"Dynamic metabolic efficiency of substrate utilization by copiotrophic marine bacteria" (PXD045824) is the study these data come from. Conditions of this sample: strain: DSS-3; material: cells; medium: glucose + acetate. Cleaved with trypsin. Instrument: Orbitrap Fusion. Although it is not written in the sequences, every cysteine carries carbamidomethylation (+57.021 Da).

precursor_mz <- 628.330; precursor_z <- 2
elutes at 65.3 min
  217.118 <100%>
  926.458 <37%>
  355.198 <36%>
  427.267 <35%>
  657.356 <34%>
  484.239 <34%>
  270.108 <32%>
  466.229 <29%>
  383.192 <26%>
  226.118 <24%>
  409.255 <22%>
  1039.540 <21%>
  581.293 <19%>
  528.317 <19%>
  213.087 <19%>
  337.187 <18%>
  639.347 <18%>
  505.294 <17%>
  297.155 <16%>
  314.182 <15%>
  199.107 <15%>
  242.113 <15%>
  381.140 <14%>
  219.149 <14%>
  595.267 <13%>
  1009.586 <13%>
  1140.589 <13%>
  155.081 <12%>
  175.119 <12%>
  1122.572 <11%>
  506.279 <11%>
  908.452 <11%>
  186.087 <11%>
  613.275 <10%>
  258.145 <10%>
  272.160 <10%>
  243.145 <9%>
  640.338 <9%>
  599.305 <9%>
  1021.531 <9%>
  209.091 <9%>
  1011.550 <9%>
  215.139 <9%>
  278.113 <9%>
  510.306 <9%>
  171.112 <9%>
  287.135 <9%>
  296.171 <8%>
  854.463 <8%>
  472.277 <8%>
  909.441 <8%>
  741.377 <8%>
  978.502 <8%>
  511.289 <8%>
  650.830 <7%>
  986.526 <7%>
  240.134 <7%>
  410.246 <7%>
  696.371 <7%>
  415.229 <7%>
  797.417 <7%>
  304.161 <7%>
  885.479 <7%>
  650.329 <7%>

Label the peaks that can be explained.
217.118 -> y2, 926.458 -> b9, 427.267 -> b4, 657.356 -> b6, 484.239 -> y5-H2O, 270.108 -> internal-PDG, 383.192 -> internal-PDGL, 409.255 -> b4-H2O, 1039.540 -> b10, 581.293 -> y6-H2O, 528.317 -> b5, 213.087 -> internal-PD, 639.347 -> b6-H2O, 297.155 -> b3-NH3, 314.182 -> b3, 199.107 -> y2-H2O, 1140.589 -> b11, 1122.572 -> b11-H2O, 908.452 -> b9-H2O, 186.087 -> b2, 272.160 -> internal-GLT, 243.145 -> internal-NK, 599.305 -> y6, 1021.531 -> b10-H2O, 1011.550 -> a10, 215.139 -> internal-LT, 510.306 -> b5-H2O, 171.112 -> internal-GL, 296.171 -> b3-H2O, 472.277 -> internal-KLTE, 511.289 -> b5-NH3

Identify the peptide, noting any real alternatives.
ANKLTEPDGLTP - 99%

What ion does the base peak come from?
At m/z 217.118: y2, corresponding to the last 2 residues (TP), charge 1+.

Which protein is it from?
Bifunctional protein FolD 1/3 (folD1, Q5LNV2, Ruegeria pomeroyi), residues 285 to 296.